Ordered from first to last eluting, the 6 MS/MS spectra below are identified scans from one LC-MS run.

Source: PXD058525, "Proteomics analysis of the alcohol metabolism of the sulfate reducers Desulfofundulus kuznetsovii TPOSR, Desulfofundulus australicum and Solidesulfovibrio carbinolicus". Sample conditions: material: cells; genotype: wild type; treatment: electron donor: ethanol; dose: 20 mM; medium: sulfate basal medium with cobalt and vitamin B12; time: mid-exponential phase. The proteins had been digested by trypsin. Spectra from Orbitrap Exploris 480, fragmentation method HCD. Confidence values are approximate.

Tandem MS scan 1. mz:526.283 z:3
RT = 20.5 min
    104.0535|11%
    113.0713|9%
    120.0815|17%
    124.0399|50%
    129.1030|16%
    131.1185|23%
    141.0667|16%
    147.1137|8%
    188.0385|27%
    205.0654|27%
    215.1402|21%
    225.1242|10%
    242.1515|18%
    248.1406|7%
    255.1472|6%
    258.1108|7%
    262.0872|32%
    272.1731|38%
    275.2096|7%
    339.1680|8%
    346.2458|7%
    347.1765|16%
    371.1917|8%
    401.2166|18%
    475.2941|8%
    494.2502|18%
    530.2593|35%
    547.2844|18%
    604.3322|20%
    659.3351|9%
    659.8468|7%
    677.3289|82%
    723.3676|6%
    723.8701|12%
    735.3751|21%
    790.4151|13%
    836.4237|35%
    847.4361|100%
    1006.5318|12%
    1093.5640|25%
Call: LQEISGLTMEEAKK
Assignment confidence: high
Assignments: y1 147.1137, y2 275.2096, y3 346.2458, y4 475.2941, y5 604.3322, y6 735.3751, y7 836.4237, y9 1006.5318, y10 1093.5640, y10²⁺ 547.2844, b2 242.1515, b3 371.1917, y1-H2O 129.1030, y13-H2O²⁺ 723.3676, y13-NH3²⁺ 723.8701, b2-NH3 225.1242, immonium M 104.0535
Probable co-eluting peptide: GM(+15.99)GLFEEPR (2+, m/z 526.25): b2 205.0654, b3 262.0872, y2 272.1731, y3 401.2166, y4 530.2593, y5 677.3289, y6 790.4151, y7 847.4361

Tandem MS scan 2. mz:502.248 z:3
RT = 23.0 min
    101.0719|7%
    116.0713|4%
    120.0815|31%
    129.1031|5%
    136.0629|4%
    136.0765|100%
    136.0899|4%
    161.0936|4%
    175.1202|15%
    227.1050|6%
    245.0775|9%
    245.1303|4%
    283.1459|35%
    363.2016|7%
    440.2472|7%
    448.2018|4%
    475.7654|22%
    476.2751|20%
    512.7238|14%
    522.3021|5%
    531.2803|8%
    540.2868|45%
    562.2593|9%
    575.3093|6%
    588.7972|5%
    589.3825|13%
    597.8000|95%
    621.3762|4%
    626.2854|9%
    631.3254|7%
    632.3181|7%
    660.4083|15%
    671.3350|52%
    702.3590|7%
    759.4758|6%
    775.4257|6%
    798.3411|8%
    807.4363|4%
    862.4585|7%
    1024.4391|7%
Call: YFDEASSINFRR
Assignment confidence: high
Assignments: y1 175.1202, y7²⁺ 440.2472, y8²⁺ 475.7654, y9²⁺ 540.2868, y10²⁺ 597.8000, y11²⁺ 671.3350, y4-NH3 575.3093, y6-NH3 775.4257, y7-NH3 862.4585, y9-H2O²⁺ 531.2803, y10-H2O²⁺ 588.7972, a2 283.1459, internal DE 245.0775, immonium F 120.0815, immonium Y 136.0765

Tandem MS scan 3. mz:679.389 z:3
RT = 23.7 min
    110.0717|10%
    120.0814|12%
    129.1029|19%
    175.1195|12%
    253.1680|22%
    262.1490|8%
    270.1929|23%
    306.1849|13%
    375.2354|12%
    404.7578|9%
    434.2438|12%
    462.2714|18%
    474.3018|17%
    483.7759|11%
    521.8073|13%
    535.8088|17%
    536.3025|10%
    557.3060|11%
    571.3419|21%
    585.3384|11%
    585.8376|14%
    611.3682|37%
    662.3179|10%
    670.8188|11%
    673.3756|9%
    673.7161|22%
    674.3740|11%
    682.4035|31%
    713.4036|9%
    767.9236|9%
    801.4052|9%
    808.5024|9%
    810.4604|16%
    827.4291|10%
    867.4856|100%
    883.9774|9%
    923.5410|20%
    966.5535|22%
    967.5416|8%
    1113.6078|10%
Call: IRPAKLEDFVGQAHVISR
Assignment confidence: high
Assignments: y1 175.1195, y2 262.1490, y3 375.2354, y4 474.3018, y5 611.3682, y5²⁺ 306.1849, y6 682.4035, y7 810.4604, y8 867.4856, y8²⁺ 434.2438, y9 966.5535, y9²⁺ 483.7759, y10 1113.6078, y10²⁺ 557.3060, y16²⁺ 883.9774, b2 270.1929, b7 808.5024, b7²⁺ 404.7578, b8 923.5410, b8²⁺ 462.2714, b9²⁺ 535.8088, b10²⁺ 585.3384, b13²⁺ 713.4036, b2-NH3 253.1680, parent-H2O³⁺ 673.3756, parent-NH3³⁺ 673.7161, immonium H 110.0717, immonium F 120.0814, b10²⁺+i 585.8376

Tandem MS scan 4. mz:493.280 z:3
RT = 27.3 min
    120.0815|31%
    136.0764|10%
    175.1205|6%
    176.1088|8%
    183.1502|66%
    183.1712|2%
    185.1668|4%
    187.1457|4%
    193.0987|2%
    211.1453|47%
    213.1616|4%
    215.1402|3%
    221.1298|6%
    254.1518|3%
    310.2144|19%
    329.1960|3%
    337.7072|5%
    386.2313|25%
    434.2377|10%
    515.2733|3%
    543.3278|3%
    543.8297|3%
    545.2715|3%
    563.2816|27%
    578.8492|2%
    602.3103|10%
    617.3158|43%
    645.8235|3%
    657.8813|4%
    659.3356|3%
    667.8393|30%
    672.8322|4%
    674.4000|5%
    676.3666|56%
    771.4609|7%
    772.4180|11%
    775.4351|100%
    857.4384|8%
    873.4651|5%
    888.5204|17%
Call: YGTAALLDLTAGRR
Assignment confidence: fairly high
Assignments: y1 175.1205, y10²⁺ 543.3278, y11²⁺ 578.8492, y11³⁺ 386.2313, y13²⁺ 657.8813, a2 193.0987, immonium Y 136.0764, y10²⁺+i 543.8297

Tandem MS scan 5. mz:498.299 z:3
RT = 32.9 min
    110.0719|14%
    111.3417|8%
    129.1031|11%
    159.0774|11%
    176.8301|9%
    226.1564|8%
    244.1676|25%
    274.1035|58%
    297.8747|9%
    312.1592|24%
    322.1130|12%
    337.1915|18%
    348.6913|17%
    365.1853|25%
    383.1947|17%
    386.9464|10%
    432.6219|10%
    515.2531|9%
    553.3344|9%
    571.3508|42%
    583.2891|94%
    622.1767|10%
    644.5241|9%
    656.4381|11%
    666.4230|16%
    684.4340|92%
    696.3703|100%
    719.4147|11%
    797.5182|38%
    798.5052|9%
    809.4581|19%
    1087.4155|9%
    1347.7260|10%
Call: KTVLELLLSDHPK
Assignment confidence: fairly high
Assignments: y2 244.1676, y5 583.2891, y6 696.3703, y6²⁺ 348.6913, y7 809.4581, b5 571.3508, b6 684.4340, b7 797.5182, y1-H2O 129.1031, y2-H2O 226.1564, b5-H2O 553.3344, b6-H2O 666.4230, a6 656.4381, immonium H 110.0719

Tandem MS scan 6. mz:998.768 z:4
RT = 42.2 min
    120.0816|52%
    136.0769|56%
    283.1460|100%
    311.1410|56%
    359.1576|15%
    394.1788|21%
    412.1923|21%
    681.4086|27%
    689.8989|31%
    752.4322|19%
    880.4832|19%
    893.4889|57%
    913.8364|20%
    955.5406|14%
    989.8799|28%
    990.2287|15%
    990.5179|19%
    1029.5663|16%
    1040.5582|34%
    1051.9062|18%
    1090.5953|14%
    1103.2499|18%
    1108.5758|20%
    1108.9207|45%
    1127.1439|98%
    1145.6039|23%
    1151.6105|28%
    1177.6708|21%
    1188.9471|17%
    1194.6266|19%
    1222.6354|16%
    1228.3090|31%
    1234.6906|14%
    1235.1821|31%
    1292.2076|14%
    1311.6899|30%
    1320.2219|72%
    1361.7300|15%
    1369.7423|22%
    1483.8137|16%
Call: FYTEQGNWDLVGNNTPVFFLRDPLKFPDLNHAVK
Assignment confidence: fairly high
Assignments: y6 681.4086, y8 893.4889, y9 1040.5582, y12²⁺ 689.8989, y16²⁺ 955.5406, y19²⁺ 1127.1439, y20²⁺ 1177.6708, y21²⁺ 1234.6906, y23²⁺ 1320.2219, y23³⁺ 880.4832, y24²⁺ 1369.7423, y26²⁺ 1483.8137, y29³⁺ 1108.5758, b2 311.1410, b3 412.1923, y10-NH3 1151.6105, y23-NH3²⁺ 1311.6899, b3-H2O 394.1788, a2 283.1460, internal TEQ 359.1576, immonium F 120.0816, immonium Y 136.0769, y21²⁺+i 1235.1821